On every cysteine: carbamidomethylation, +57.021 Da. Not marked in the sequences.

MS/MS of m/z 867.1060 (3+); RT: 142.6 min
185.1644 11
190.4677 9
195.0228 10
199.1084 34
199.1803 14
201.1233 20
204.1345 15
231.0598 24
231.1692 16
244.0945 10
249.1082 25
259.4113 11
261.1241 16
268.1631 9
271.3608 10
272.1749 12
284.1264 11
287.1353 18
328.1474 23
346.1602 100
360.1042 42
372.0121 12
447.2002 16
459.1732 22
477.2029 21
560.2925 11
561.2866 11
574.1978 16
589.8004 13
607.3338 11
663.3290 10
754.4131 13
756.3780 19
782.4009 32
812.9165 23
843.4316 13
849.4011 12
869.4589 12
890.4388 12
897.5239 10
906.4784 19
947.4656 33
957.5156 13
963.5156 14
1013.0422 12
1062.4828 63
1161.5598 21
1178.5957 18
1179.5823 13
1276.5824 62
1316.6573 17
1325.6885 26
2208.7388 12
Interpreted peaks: 249.1082 y2 | 346.1602 y3 | 477.2029 y4 | 843.4316 y23+++ | 782.4009 b8 | 1178.5957 b12 | 589.8004 b12++ | 1325.6885 b13 | 663.3290 b13++ | 756.3780 b14++ | 812.9165 b15++ | 869.4589 b16++ | 328.1474 y3-H2O | 1161.5598 b12-NH3 | 287.1353 TGQ internal
Matches:
* AKGGEEPLPEGLFWLLVTGQMPTE (confidence 0.90)
Molecular formula: C119H183N27O36S
Precursor mass error: -3.0 ppm
Share of listed intensity explained: 36%
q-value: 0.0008

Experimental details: Taxonomy: Cricetulus griseus. The sample: strain: CHO-K1 (monoclonal antibody producing); material: cells; medium: SFM-II; treatment: temperature shift to 31 °C. The peptides come from proteins digested with trypsin. Acquired on Orbitrap Eclipse with HCD.